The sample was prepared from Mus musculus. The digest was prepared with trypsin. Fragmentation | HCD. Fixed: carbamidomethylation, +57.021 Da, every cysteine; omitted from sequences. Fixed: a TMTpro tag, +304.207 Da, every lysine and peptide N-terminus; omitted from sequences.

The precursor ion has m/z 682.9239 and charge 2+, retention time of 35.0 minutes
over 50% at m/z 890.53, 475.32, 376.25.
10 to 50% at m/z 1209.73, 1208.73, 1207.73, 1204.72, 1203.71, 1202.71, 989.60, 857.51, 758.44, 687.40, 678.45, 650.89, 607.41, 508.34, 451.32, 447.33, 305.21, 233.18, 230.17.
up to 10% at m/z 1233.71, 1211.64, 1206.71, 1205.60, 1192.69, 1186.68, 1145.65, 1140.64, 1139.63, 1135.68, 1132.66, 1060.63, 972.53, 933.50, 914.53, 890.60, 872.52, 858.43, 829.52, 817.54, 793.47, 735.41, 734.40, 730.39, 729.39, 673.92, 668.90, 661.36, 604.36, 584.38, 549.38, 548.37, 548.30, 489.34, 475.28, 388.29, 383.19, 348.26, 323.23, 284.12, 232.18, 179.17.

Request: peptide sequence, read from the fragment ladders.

The precursor sits at m/z 682.9239 with charge 2+, so the neutral mass is 1363.833 Da.

The y ions, taken from the C-terminus, build up from water plus a proton (19.018):
y1 451.32: +432.30 = K(+304.21)
y2 508.34: +57.02 = G
y3 607.41: +99.07 = V
y4 678.45: +71.04 = A
y5 793.47: +115.02 = D
y6 890.53: +97.06 = P
y7 989.60: +99.07 = V
Interval from the last y ion to the full peptide (MH+): 375.24 = A with the terminal +304.21

From a start of one proton (1.007), the b ions read from the N-terminal end:
b1 376.25: +375.24 = A with the terminal +304.21
b2 475.32: +99.07 = V
b4 687.40: +212.08 = a gap (could be D + P, in either order)
b5 758.44: +71.04 = A
b6 857.51: +99.07 = V
b7 914.53: +57.02 = G
What is left from the last b ion to MH+ less water: 432.30 = K(+304.21)

The peptide matched here is AVPDAVGK; its mass is calculated as 1363.832 Da.

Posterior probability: 99%
Ions assigned: y1 (451.32); y2 (508.34); y3 (607.41); y4 (678.45); y5 (793.47); y6 (890.53); y7 (989.60); b1 (376.25); b2 (475.32); b4 (687.40); b5 (758.44); b6 (857.51); b7 (914.53); y6-H2O (872.52); a1 (348.26); a2 (447.33); a6 (829.52); precursor-H2O^2 (673.92); PDA internal (284.12); VPDA internal (383.19); whole tag (305.21)